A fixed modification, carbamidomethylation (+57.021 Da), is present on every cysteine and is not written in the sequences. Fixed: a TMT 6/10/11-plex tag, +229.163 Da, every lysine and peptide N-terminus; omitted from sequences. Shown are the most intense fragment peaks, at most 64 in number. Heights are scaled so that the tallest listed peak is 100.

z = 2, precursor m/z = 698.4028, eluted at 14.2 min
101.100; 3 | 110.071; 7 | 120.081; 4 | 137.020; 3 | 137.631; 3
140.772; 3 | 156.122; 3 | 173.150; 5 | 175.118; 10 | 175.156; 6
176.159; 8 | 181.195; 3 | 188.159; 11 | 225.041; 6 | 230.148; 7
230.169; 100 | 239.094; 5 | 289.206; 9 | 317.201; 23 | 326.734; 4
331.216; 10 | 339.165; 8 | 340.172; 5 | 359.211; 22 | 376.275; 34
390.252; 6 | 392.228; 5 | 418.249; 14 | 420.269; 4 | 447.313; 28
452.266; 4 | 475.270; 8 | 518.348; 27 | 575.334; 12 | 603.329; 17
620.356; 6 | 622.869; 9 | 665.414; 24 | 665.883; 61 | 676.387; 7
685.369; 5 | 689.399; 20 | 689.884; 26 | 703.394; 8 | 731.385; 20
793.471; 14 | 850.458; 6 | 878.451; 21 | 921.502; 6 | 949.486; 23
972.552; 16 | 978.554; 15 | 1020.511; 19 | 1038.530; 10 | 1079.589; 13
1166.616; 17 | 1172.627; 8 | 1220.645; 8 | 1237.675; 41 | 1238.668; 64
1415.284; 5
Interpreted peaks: 230.169 whole tag; 376.275 y1; 447.313 y2; 518.348 y3; 689.884 precursor-NH3(2+); 665.414 y4; 317.201 b1; 949.486 b7; 878.451 b6; 731.385 b5; 689.399 precursor-H2O(2+); 603.329 b4; 978.554 y7; 418.249 b2; 793.471 y5; 575.334 a4; 289.206 a1; 703.394 a5; 475.270 b3; 390.252 a2; 921.502 a7; 850.458 a6; 120.081 Imm-F
Sequence: STGQQFAAK (confidence 99%)
Calculated mass: 1394.7924 Da; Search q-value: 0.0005

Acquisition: The biological source of the sample is Gallus gallus. Conditions of this sample: strain: specific-pathogen-free chicken; material: bursa of Fabricius; fraction: 8. Proteins were proteolysed with trypsin. How were the spectra acquired? On Q Exactive Plus, using HCD.